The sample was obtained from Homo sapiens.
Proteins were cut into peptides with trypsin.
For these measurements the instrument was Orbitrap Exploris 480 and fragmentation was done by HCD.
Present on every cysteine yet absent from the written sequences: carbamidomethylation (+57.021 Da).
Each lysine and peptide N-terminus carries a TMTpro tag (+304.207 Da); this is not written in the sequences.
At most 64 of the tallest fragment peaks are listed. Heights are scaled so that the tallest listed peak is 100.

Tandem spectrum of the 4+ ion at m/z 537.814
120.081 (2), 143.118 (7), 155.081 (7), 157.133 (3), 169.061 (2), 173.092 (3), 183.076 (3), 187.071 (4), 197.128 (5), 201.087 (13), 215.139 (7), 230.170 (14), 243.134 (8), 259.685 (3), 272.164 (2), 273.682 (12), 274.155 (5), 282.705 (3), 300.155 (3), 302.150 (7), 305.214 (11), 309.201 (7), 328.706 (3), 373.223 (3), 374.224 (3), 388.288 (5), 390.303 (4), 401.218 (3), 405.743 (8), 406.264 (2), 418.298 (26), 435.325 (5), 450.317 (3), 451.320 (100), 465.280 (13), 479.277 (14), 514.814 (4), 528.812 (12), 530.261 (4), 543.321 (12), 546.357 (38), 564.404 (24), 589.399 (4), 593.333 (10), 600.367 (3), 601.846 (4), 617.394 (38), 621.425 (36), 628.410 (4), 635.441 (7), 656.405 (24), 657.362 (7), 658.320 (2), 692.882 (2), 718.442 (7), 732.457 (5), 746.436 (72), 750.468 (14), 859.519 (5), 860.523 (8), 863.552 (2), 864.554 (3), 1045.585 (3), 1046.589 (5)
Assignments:
mz,ion
451.320,y1
564.404,y2
282.705,y2++
635.441,y3
406.264,b1
543.321,b2
272.164,b2++
656.405,b3
328.706,b3++
405.743,b5++
479.277,b6++
528.812,b7++
593.333,b8++
657.362,b9++
692.882,b10++
628.410,a3
302.150,internal-PGF
401.218,internal-PGFV
530.261,internal-PGFVE
658.320,internal-PGFVEQ
120.081,imm. F
305.214,tag ion
Rank 1: THLPGFVEQAEALK
Conf.: 0.99
Chemical formula: C86[13C]14H160N20[15N]4O27; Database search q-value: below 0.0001; Source protein: Peroxiredoxin-5, mitochondrial (PRDX5, P30044); Location: 103-116; Taxon: Homo sapiens; Precursor neutral mass: 2147.227 Da; Order not fixed by the main ion series: P4-G5
Probable co-eluting peptide: LQAEIEGLK, 3+, precursor 537.00. Ions: b2 546.357, b3 617.394, y3 621.425, b4 746.436, y4 750.468, b5 859.519, y5 863.552, b7 1045.585